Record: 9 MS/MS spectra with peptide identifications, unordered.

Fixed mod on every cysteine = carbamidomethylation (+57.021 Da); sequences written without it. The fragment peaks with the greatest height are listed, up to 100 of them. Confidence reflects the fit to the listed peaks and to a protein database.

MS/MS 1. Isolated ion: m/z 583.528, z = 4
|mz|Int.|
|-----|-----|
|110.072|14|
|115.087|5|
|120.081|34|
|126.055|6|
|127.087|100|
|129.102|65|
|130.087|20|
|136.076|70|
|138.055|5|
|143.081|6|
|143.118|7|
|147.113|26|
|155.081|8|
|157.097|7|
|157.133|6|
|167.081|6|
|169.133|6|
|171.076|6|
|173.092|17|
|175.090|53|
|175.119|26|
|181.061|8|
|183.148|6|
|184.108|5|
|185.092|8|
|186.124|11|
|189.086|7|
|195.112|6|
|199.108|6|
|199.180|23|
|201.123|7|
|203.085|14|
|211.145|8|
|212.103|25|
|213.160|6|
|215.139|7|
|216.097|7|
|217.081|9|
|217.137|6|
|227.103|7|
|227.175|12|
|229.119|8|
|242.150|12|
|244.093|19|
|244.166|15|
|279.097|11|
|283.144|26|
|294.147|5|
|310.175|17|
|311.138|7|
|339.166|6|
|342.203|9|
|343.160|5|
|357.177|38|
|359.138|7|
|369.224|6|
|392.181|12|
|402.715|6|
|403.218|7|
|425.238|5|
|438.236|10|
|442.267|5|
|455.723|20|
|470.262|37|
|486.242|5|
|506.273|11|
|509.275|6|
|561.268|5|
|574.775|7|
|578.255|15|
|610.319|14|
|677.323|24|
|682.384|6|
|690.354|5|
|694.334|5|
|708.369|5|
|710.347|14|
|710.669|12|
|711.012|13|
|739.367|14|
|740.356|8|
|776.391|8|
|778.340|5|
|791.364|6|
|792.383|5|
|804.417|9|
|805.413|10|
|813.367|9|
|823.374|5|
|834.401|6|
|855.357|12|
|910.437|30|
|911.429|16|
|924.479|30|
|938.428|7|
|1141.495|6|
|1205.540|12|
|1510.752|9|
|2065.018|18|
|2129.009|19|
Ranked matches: {"AMPNM[Oxidation]LM[Oxidation]FRPADGKETAGAYK": "85%"}
PTMs: oxidation on M5 and oxidation on M7
Stretches of unproven order: A1-M2, P3-M7, F8-D12, G13-K14, G18-A19
Labelled peaks: 147.113 = y1; 310.175 = y2; 438.236 = y4; 509.275 = y5; 610.319 = y6; 739.367 = y7; 924.479 = y9; 1510.752 = y14; 2129.009 = y19; 710.347 = y19^3; 203.085 = b2; 129.102 = y1-18; 130.087 = y1-17; 2065.018 = y19-64; 938.428 = b17-18^2; 175.090 = a2; 244.093 = ADG internal; 359.138 = PNM[Oxidation] internal; 120.081 = imm F; 136.076 = imm Y

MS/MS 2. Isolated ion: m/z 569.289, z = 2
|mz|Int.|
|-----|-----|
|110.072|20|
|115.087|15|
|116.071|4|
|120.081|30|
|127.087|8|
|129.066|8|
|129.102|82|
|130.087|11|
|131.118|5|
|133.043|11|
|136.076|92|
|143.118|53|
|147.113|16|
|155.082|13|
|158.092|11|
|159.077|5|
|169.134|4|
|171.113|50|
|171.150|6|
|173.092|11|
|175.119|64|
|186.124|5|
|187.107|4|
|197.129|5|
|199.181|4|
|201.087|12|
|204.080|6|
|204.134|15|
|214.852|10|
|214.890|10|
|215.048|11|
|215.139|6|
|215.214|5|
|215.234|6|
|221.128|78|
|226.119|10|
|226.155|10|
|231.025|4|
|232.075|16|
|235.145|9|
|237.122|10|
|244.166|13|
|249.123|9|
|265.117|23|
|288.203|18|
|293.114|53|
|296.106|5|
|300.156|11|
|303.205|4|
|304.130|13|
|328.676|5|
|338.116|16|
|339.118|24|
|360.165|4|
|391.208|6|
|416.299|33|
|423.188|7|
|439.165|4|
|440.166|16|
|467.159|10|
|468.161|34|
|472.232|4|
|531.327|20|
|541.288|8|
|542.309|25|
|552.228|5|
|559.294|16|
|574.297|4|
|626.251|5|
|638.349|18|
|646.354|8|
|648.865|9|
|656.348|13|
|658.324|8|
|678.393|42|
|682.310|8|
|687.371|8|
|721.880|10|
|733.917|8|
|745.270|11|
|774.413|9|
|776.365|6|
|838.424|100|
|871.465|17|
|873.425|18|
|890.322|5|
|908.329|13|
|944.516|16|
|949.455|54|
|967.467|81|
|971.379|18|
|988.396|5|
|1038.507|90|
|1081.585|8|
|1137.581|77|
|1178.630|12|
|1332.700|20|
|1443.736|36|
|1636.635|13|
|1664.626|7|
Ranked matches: {"VAECFDKIR": "99%"}
PTMs: only the fixed ones
Stretches of unproven order: none
Labelled peaks: 175.119 = y1; 288.203 = y2; 416.299 = y3; 531.327 = y4; 678.393 = y5; 838.424 = y6; 967.467 = y7; 1038.507 = y8; 171.113 = b2; 300.156 = b3; 158.092 = y1-17; 949.455 = y7-18; 143.118 = a2; 120.081 = imm F; 133.043 = imm C(cam)

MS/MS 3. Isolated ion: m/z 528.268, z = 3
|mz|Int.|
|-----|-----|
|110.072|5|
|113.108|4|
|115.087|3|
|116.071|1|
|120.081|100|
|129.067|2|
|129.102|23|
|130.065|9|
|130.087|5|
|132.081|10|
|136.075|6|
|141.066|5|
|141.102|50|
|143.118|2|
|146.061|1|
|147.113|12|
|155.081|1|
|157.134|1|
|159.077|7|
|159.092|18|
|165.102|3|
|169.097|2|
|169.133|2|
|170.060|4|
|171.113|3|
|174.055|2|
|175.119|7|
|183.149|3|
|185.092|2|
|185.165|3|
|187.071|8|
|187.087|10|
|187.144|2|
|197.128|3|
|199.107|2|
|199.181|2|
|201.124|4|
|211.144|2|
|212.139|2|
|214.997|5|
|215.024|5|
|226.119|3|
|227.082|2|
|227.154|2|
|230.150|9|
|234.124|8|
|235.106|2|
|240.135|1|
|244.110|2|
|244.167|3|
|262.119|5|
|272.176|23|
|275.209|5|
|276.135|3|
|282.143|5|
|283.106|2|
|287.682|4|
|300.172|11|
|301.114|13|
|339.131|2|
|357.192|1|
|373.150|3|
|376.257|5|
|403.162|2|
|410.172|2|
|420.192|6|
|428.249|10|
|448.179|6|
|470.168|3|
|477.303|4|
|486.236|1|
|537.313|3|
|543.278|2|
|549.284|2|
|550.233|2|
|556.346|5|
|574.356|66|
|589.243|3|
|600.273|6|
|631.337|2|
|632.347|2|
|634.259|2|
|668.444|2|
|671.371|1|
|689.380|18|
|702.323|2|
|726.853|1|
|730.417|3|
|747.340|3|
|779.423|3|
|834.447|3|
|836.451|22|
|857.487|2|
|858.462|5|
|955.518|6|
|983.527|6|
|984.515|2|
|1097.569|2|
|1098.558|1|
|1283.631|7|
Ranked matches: {"LWGENFFDPTTKK": "99%"}
PTMs: none
Stretches of unproven order: L1-W2
Labelled peaks: 147.113 = y1; 275.209 = y2; 376.257 = y3; 477.303 = y4; 574.356 = y5; 287.682 = y5^2; 689.380 = y6; 836.451 = y7; 983.527 = y8; 1097.569 = y9; 549.284 = y9^2; 1283.631 = y11; 300.172 = b2; 357.192 = b3; 486.236 = b4; 600.273 = b5; 747.340 = b6; 129.102 = y1-18; 130.087 = y1-17; 230.150 = y4-18^2; 556.346 = y5-18; 671.371 = y6-18; 726.853 = y12-17^2; 272.176 = a2; 159.077 = GE-28 internal; 171.113 = PT-28 internal; 187.071 = GE internal; 199.107 = PT internal; 234.124 = NF-28 internal; 244.110 = WG internal; 262.119 = NF internal; 283.106 = GEN-18 internal; 301.114 = GEN internal; 373.150 = WGE internal; 410.172 = FFD internal; 428.249 = PTTK internal; 448.179 = GENF internal; 120.081 = imm F; 159.092 = imm W

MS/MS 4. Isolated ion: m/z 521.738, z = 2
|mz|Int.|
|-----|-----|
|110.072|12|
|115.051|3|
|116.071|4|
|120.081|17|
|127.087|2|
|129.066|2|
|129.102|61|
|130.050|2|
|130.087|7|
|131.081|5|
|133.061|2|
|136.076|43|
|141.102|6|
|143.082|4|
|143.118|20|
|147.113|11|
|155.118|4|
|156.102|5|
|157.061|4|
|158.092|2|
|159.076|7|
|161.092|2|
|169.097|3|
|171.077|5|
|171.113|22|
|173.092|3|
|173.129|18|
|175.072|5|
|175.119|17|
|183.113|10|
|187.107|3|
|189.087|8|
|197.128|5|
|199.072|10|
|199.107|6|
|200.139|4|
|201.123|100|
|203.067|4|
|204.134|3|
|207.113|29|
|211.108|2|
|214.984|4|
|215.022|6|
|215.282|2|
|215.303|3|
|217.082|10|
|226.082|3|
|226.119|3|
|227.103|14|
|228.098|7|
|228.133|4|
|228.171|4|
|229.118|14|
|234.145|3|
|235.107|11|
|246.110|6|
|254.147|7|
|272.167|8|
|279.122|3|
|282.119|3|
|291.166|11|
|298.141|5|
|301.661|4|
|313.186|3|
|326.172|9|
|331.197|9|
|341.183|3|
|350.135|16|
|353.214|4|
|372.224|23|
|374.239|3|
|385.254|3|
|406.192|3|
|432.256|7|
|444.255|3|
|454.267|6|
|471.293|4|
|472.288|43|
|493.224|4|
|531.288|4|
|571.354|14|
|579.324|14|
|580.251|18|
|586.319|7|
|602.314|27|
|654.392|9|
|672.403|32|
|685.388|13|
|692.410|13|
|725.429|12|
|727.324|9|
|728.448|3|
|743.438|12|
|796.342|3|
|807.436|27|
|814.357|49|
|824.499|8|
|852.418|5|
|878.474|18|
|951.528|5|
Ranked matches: {"DISFSSDGSK": "99%"}
PTMs: none
Stretches of unproven order: D1-I2
Labelled peaks: 147.113 = y1; 234.145 = y2; 291.166 = y3; 406.192 = y4; 493.224 = y5; 580.251 = y6; 727.324 = y7; 814.357 = y8; 229.118 = b2; 129.102 = y1-18; 130.087 = y1-17; 282.119 = y6-17^2; 796.342 = y8-18; 211.108 = b2-18; 298.141 = b3-18; 201.123 = a2; 120.081 = imm F

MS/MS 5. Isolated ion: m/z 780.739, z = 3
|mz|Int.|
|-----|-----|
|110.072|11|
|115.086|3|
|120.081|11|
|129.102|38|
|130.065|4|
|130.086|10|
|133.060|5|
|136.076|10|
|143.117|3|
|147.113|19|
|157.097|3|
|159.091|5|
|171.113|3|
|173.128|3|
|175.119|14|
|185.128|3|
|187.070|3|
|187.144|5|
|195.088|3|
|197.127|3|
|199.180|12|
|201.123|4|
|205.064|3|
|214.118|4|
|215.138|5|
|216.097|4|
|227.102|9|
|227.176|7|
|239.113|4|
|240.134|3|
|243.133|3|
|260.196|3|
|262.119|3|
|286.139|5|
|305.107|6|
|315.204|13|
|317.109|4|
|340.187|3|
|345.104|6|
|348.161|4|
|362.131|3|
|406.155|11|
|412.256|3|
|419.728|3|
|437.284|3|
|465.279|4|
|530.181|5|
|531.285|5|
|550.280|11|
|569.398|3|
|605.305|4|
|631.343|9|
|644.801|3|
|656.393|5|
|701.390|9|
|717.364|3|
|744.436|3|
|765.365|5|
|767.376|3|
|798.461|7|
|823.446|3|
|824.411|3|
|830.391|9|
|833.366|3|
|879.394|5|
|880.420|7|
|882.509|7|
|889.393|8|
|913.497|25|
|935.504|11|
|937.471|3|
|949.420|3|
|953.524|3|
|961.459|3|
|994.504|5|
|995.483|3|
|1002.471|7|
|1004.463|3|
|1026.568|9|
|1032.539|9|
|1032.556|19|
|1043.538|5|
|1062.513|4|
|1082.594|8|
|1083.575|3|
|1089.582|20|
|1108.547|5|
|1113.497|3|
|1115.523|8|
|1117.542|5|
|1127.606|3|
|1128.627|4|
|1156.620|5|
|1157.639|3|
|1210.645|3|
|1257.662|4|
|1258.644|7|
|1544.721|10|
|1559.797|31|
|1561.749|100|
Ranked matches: {"IAVRDVLDAEKQLGYTYEEK": "90%"}
PTMs: none
Stretches of unproven order: I1-A2, V3-D8, K11-Q12, G14-E19
Labelled peaks: 147.113 = y1; 889.393 = y7; 1002.471 = y8; 1258.644 = y10; 185.128 = b2; 882.509 = b8; 953.524 = b9; 1082.594 = b10; 129.102 = y1-18; 130.086 = y1-17; 1113.497 = y9-17; 136.076 = imm Y

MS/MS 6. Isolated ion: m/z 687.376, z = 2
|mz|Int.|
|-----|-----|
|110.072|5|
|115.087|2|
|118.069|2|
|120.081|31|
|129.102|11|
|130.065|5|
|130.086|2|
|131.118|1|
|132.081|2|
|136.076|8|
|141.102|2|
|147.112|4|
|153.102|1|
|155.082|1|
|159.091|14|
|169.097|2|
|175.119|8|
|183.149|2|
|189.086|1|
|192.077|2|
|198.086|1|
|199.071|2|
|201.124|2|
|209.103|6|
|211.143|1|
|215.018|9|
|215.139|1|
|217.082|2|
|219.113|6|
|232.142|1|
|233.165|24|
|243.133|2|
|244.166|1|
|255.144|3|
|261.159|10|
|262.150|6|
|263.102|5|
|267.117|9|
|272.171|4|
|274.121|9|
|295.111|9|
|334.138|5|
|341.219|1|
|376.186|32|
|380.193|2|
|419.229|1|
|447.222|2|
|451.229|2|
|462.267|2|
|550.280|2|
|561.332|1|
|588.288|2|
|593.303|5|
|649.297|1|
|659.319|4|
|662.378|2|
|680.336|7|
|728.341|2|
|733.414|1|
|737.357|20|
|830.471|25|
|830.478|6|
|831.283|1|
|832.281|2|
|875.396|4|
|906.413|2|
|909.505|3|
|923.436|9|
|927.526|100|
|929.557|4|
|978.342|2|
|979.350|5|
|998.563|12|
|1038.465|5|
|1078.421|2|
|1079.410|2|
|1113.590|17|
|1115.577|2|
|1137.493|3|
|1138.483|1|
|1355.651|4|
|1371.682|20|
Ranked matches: {"LFDAPPATVTVSR": "99%"}
PTMs: none
Stretches of unproven order: L1-F2, T10-V11
Labelled peaks: 175.119 = y1; 262.150 = y2; 462.267 = y4; 561.332 = y5; 662.378 = y6; 733.414 = y7; 830.471 = y8; 927.526 = y9; 998.563 = y10; 1113.590 = y11; 261.159 = b2; 376.186 = b3; 447.222 = b4; 909.505 = y9-18; 233.165 = a2; 419.229 = a4; 141.102 = AP-28 internal; 169.097 = AP internal; 201.124 = TV internal; 263.102 = FD internal; 334.138 = FDA internal; 120.081 = imm F

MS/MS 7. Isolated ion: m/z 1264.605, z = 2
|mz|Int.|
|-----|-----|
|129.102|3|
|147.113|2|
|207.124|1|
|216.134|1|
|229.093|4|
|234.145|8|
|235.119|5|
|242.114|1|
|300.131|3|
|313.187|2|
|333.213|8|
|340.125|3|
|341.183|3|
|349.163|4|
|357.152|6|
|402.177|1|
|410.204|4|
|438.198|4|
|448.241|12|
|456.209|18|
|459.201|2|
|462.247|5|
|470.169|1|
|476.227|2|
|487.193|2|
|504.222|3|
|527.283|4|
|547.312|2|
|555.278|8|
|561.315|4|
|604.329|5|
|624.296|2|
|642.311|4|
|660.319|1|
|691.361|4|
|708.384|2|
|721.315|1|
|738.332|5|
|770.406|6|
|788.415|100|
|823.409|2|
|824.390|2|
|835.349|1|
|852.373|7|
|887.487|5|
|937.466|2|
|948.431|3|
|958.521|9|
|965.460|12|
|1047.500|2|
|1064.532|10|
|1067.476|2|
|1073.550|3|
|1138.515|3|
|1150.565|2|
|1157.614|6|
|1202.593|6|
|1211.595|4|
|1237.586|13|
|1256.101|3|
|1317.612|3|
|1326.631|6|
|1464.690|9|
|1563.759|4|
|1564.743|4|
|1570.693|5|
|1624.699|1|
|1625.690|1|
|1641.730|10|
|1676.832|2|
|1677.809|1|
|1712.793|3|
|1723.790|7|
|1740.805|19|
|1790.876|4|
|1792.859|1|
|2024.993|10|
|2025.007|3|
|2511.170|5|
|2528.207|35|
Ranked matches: {"NNAGFPHNIVFDEDAVPSGVDVSK": "99%"}
PTMs: none
Stretches of unproven order: P6-H7
Labelled peaks: 147.113 = y1; 234.145 = y2; 333.213 = y3; 448.241 = y4; 547.312 = y5; 604.329 = y6; 691.361 = y7; 788.415 = y8; 887.487 = y9; 958.521 = y10; 1073.550 = y11; 1202.593 = y12; 1317.612 = y13; 1464.690 = y14; 1563.759 = y15; 1676.832 = y16; 1790.876 = y17; 2024.993 = y19; 1150.565 = y22^2; 229.093 = b2; 300.131 = b3; 357.152 = b4; 504.222 = b5; 738.332 = b7; 852.373 = b8; 965.460 = b9; 1064.532 = b10; 1211.595 = b11; 1326.631 = b12; 1570.693 = b14; 1641.730 = b15; 1740.805 = b16; 129.102 = y1-18; 216.134 = y2-18; 770.406 = y8-18; 340.125 = b4-17; 487.193 = b5-17; 721.315 = b7-17; 835.349 = b8-17; 948.431 = b9-17; 1047.500 = b10-17; 1624.699 = b15-17; 1723.790 = b16-17; 476.227 = a5; 937.466 = a9; 1712.793 = a16; 1256.101 = p-17^2; 2528.207 = p; 207.124 = PH-28 internal; 235.119 = PH internal; 242.114 = PSG internal; 341.183 = VPSG internal; 349.163 = PHN internal; 456.209 = PSGVD internal; 462.247 = PHNI internal; 555.278 = PSGVDV internal; 561.315 = PHNIV internal; 708.384 = PHNIVF internal; 1625.690 = b15-17+i

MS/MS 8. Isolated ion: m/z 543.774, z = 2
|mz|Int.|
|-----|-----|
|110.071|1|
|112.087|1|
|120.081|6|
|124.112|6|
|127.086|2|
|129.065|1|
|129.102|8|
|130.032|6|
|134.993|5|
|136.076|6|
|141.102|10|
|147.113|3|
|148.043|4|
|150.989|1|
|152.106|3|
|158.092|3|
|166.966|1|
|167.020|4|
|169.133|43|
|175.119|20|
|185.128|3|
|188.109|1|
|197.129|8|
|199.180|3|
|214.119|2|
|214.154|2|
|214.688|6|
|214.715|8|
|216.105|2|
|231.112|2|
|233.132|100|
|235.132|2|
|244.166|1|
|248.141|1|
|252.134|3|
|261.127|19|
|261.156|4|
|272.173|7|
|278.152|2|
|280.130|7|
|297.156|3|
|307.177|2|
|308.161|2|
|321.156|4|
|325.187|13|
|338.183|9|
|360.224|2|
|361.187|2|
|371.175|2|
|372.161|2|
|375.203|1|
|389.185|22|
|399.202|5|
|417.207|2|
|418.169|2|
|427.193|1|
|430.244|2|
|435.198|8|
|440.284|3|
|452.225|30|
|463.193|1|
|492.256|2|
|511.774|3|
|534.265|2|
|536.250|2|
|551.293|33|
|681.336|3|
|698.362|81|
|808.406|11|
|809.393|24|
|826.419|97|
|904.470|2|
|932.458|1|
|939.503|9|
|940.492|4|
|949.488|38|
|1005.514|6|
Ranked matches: {"M[Oxidation]LQFVNYR": "99%"}
PTMs: oxidation on M1
Stretches of unproven order: none
Labelled peaks: 175.119 = y1; 338.183 = y2; 452.225 = y3; 551.293 = y4; 698.362 = y5; 826.419 = y6; 939.503 = y7; 261.127 = b2; 389.185 = b3; 536.250 = b4; 158.092 = y1-17; 321.156 = y2-17; 435.198 = y3-17; 534.265 = y4-17; 681.336 = y5-17; 809.393 = y6-17; 197.129 = b2-64; 325.187 = b3-64; 371.175 = b3-18; 372.161 = b3-17; 233.132 = a2; 361.187 = a3; 511.774 = p-64^2; 214.119 = VN internal; 375.203 = QFV internal; 112.087 = imm R-17; 120.081 = imm F; 136.076 = imm Y

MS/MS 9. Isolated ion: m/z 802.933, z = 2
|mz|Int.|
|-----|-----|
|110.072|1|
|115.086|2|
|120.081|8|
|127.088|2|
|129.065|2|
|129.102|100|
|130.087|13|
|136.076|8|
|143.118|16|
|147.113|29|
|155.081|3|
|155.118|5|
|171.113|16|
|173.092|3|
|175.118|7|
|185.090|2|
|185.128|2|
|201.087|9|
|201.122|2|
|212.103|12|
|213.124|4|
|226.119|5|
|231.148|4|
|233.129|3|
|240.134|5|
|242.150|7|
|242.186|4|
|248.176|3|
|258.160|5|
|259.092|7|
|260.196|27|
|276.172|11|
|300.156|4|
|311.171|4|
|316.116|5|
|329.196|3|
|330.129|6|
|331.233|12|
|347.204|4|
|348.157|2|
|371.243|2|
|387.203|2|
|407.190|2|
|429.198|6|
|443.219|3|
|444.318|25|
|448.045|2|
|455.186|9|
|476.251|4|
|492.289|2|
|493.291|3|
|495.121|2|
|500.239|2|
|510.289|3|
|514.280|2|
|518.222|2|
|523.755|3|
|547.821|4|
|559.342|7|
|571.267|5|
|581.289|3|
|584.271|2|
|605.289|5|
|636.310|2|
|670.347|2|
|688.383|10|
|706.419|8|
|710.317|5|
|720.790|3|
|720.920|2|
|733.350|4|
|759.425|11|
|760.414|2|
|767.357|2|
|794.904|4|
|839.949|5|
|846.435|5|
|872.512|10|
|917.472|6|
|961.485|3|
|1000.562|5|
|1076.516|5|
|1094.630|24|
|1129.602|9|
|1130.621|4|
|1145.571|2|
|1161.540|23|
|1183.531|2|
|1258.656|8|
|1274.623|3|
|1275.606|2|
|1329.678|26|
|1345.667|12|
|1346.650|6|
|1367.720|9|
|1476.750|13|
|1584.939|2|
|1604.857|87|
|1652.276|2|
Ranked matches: {"KFAEEQLAEDLALK": "99%"}
PTMs: none
Stretches of unproven order: none
Labelled peaks: 147.113 = y1; 260.196 = y2; 331.233 = y3; 444.318 = y4; 559.342 = y5; 688.383 = y6; 759.425 = y7; 872.512 = y8; 1000.562 = y9; 1129.602 = y10; 1258.656 = y11; 1329.678 = y12; 1476.750 = y13; 276.172 = b2; 347.204 = b3; 476.251 = b4; 605.289 = b5; 733.350 = b6; 846.435 = b7; 917.472 = b8; 523.755 = b9^2; 1161.540 = b10; 1274.623 = b11; 1345.667 = b12; 129.102 = y1-18; 130.087 = y1-17; 242.186 = y2-18; 258.160 = b2-18; 329.196 = b3-18; 248.176 = a2; 1604.857 = p; 300.156 = DLA internal; 316.116 = AED internal; 330.129 = AEE internal; 348.157 = FAE internal; 429.198 = LAED internal; 120.081 = imm F

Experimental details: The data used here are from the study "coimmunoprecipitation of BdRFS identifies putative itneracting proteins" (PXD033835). The sample derives from Brachypodium distachyon. Co-IP eluates run briefly on 12.5% SDS-PAGE, excised as single band, reduced, alkylated, in-gel trypsin digested; nanoLC on C18 PepMap 25 cm, 30 min gradient; Q Exactive HF-X top-15 DDA with HCD. Enzyme: trypsin. Fragment m/z values are singly charged equivalents where a charge could be assigned, and as recorded otherwise.